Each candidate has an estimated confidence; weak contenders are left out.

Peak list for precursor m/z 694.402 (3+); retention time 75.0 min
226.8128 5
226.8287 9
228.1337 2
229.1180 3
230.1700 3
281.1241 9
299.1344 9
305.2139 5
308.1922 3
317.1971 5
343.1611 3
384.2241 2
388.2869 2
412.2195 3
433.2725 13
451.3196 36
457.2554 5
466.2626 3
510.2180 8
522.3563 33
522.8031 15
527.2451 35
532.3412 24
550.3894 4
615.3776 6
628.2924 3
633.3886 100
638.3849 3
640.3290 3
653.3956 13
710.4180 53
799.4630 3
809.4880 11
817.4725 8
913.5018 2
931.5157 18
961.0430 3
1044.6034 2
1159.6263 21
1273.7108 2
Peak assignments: b3 at 633.3886, y4 at 710.4180, y1 at 451.3196, int PSNID at 527.2451, y2 at 522.3563, b2 at 532.3412, b8 at 1159.6263, b6 at 931.5157, b1 at 433.2725, y3 at 653.3956, y5 at 809.4880, int PSN-H2O at 281.1241, int PSN at 299.1344, b5 at 817.4725, b3-H2O at 615.3776, cleaved tag at 305.2139, int NID at 343.1611, int PSNIDL at 640.3290, int ID at 229.1180, b5-H2O at 799.4630, int PSNI at 412.2195, b6-H2O at 913.5018, b7 at 1044.6034, int NI at 228.1337
Ranking:
1. (+304.21)-QVTPSNIDLVGMAK(+304.21) (prob. 0.99)
Elemental formula: C79[13C]14H159N19[15N]4O27S | Matched intensity: 85% | Bonds covered: 12 of 13 | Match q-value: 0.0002 | Protein: Uncharacterized protein (Bd3850, Q6MGS2) | Position in protein: 237-250 | Observed mass: 2080.184 Da | Order taken from the database: P4-S5

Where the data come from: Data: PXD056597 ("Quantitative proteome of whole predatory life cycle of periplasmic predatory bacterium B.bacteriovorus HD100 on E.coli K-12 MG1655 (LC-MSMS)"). Species of origin: Bdellovibrio bacteriovorus HD100. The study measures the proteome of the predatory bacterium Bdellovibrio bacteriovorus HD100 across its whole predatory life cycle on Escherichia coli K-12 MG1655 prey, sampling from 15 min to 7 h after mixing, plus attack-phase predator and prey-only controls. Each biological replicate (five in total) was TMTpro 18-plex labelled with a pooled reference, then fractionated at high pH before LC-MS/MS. Conditions of this sample: strain: HD100 and K-12 MG1655; material: cell pellet; genotype: wild type; medium: Ca/HEPES buffer. Digested with trypsin. Spectra from Orbitrap Fusion Lumos.